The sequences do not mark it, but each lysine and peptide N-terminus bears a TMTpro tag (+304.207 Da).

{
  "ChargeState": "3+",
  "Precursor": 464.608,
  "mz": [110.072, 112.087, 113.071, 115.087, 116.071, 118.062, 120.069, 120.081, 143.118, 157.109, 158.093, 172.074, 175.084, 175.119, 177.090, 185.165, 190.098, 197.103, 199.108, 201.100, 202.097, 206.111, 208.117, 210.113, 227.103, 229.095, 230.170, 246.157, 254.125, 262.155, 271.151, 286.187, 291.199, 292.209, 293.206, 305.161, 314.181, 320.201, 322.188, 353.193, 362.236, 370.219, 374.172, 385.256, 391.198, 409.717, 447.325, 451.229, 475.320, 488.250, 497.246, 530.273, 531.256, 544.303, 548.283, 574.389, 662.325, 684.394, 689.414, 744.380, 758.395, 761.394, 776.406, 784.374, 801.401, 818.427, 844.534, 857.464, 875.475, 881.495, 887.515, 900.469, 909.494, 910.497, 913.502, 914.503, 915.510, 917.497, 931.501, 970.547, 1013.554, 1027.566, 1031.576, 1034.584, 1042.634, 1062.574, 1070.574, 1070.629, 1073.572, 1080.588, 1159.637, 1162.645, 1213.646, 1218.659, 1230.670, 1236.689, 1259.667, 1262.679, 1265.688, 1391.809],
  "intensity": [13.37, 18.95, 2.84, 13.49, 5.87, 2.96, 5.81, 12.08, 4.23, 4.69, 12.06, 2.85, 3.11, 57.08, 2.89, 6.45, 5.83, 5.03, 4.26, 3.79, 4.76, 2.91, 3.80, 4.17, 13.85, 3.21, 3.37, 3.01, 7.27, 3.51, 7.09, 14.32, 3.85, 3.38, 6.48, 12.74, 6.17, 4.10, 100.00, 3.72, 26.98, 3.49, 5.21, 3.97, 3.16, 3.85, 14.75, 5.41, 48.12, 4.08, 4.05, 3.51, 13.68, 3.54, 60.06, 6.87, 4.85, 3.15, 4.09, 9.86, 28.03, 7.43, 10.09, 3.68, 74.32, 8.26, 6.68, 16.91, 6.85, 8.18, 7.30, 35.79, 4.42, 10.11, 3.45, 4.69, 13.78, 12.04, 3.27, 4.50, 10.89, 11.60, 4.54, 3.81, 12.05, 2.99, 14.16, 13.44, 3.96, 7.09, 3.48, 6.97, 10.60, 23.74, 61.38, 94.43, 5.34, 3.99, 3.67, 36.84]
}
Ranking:
1) GLVGGRPEFR	99%
Mods: only the fixed ones; Elemental formula: C56[13C]7H103N17[15N]2O16; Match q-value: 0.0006; Species: Homo sapiens; Precursor neutral mass: 1390.802 Da; Peptide ends: one end was not made by the enzyme; Order not shown by the fragments: G4-R6
Interpreted peaks:
m/z 175.119: y1
m/z 322.188: y2
m/z 451.229: y3
m/z 548.283: y4
m/z 818.427: y7
m/z 409.717: y7^2
m/z 917.497: y8
m/z 362.236: b1
m/z 475.320: b2
m/z 574.389: b3
m/z 844.534: b6
m/z 1070.629: b8
m/z 157.109: y1-H2O
m/z 158.093: y1-NH3
m/z 305.161: y2-NH3
m/z 530.273: y4-H2O
m/z 531.256: y4-NH3
m/z 744.380: y6-NH3
m/z 801.401: y7-NH3
m/z 900.469: y8-NH3
m/z 1013.554: y9-NH3
m/z 447.325: a2
m/z 1042.634: a8
m/z 1391.809: parent
m/z 199.108: int. PE-CO
m/z 227.103: int. PE
m/z 271.151: int. GGR
m/z 370.219: int. VGGR
m/z 374.172: int. PEF
m/z 112.087: immonium R-NH3
m/z 120.081: immonium F

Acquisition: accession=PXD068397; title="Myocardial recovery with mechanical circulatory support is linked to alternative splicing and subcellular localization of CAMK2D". Taxon: Homo sapiens. Protease: trypsin. Instrument used: Q Exactive HF-X. The peak lists were processed by MaxQuant, which moves fragments of known charge to their 1+ m/z.